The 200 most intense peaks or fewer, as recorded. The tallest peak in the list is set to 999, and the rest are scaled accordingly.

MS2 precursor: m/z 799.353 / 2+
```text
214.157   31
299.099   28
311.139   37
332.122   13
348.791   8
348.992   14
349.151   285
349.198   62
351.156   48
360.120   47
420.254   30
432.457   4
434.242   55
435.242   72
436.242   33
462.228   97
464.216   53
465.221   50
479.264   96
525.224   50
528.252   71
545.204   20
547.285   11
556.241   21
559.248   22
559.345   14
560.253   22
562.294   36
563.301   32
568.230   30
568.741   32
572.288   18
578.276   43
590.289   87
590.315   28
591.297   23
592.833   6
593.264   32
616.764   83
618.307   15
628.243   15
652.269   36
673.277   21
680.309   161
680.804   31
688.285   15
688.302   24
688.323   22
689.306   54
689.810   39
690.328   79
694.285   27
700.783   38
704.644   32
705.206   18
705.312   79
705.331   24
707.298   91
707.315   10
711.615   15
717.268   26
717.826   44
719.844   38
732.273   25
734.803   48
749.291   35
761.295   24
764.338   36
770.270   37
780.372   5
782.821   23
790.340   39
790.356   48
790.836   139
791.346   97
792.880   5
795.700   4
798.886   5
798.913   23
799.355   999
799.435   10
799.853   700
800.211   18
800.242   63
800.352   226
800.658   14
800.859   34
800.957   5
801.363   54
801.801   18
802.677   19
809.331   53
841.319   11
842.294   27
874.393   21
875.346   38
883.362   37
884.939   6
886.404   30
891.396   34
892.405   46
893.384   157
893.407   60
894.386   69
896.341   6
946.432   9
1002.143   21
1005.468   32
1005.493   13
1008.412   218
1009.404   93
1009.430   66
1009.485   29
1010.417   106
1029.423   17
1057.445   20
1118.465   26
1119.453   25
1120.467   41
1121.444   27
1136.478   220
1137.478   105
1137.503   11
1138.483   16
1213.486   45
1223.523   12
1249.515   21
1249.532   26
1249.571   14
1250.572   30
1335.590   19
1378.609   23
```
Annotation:
799.355 precursor++
799.853 precursor++ M+1
349.151 b3
800.352 precursor++ M+2
1136.478 y9
1008.412 y8
680.309 y11-H2O++
893.384 y7
790.836 precursor-NH3++
1137.478 y9 M+1
462.228 b4
707.298 y6
590.289 b5
616.764 y10-NH3++
705.312 b6
894.386 y7 M+1
434.242 a4
689.306 y11++
464.216 y4
717.826 y12++
689.810 y11++ M+1
790.340 precursor-H2O++
800.859 precursor++ M+3
891.396 b7
568.741 y9++
593.264 y5
1118.465 y9-H2O
1119.453 y9-NH3
688.302 b6-NH3
591.297 b5 M+1
1249.515 b10
572.288 b5-H2O
1138.483 y9 M+2
1249.571 y10
332.122 b3-NH3
Possible peptides:
#1 YGQLQDWNEDAMK: 99%
Modified residues: none; Monoisotopic mass: 1596.6879 Da; Intensity explained: 59%; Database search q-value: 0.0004

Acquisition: Species in the dataset: Pichia kudriavzevii and Pichia kluyveri. Experimental condition: material: cells from culture; treatment: mono-culture. The proteins underwent trypsin digestion. Instrument used: timsTOF Pro.